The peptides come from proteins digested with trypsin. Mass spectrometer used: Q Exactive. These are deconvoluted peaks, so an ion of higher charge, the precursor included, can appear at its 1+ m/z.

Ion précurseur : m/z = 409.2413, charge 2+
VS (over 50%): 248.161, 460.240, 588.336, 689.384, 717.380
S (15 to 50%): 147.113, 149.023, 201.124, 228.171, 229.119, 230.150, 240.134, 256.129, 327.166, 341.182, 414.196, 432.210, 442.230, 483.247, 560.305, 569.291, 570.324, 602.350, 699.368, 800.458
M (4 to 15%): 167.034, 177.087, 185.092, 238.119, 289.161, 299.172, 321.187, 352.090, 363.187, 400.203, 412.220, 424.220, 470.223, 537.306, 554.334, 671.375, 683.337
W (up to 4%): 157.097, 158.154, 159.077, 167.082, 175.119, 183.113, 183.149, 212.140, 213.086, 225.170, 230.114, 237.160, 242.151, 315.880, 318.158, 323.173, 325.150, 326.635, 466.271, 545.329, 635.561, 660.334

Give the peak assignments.
147.113 -> y1 +K, 248.161 -> y2 +T, 363.187 -> y3 +N(+0.98), 460.240 -> y4 +P, 588.336 -> y5 +K, 689.384 -> y6 +T, 230.150 -> b2 +KT, 570.324 -> b5 +KPN(+0.98), 671.375 -> b6 +T, 442.230 -> y4-H2O, 212.140 -> b2-H2O, 341.182 -> KPN(+0.98) internal

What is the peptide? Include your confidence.
KTKPN(+0.98)TK (0.95)

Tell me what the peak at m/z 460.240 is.
The ion y4 gives the peak at m/z 460.240; it corresponds to the last 4 residues (PNTK), charge 1+.

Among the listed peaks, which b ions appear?
b2, b5 and b6.

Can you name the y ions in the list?
y1, y2, y3, y4, y5 and y6.